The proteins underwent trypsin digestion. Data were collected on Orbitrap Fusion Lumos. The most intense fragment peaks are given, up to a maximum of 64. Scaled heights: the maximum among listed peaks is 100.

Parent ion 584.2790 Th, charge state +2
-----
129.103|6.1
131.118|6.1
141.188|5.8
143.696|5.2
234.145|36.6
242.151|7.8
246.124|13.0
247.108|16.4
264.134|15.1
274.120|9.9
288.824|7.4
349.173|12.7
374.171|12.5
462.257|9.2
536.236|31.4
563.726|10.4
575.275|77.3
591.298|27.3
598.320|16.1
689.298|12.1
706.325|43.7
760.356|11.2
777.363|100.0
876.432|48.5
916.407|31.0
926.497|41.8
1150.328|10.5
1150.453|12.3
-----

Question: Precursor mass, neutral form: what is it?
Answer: From (m/z − 1.00728) × 2 we get 1166.543 Da.

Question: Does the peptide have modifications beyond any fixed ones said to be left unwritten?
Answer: Negative.

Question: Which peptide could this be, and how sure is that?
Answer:
1. QYVADEIDSK: 99%

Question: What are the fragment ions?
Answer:
- 129.103: y1-H2O
- 234.145: y2
- 264.134: a2
- 274.120: b2-H2O
- 349.173: y3
- 374.171: b3-NH3
- 462.257: y4
- 575.275: parent-H2O++
- 591.298: y5
- 689.298: y6-NH3
- 706.325: y6
- 777.363: y7
- 876.432: y8
- 916.407: b8-H2O